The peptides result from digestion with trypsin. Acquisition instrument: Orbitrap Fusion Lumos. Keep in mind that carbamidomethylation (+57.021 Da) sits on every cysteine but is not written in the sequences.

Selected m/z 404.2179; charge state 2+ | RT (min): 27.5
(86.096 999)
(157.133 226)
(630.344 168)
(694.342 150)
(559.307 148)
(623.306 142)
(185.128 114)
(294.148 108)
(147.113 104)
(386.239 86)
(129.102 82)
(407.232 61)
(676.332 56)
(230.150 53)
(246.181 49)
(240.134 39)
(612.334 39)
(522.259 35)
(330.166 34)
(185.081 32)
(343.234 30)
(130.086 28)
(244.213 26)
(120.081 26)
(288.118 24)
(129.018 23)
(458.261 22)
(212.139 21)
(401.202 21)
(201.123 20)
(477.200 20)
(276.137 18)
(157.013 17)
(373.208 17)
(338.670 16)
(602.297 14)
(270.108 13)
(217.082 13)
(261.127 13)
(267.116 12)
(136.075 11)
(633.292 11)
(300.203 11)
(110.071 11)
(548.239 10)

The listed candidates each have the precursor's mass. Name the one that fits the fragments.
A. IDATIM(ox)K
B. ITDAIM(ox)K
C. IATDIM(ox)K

C - IATDIM(ox)K. The b and y ion matches total 5 for A, 6 for B and 8 for C.

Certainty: 99%
Ion assignments: imm. L/I 86.096 | a2+ 157.133 | y6-CH4SO+ 630.344 | y6+ 694.342 | y5-CH4SO+ 559.307 | y5+ 623.306 | b2+ 185.128 | y2+ 294.148 | y1+ 147.113 | y1-H2O+ 129.102 | y3+ 407.232 | y6-H2O+ 676.332 | y2-CH4SO+ 230.150 | y4+ 522.259 | int. TDI 330.166 | y3-CH4SO+ 343.234 | y1-NH3+ 130.086 | int. ATD 288.118 | y4-CH4SO+ 458.261 | b4+ 401.202 | int. TDIM(ox) 477.200 | y2-H2O+ 276.137 | a4+ 373.208 | y6-H2O++ 338.670 | int. ATD-H2O 270.108 | int. TD 217.082 | int. IM(ox) 261.127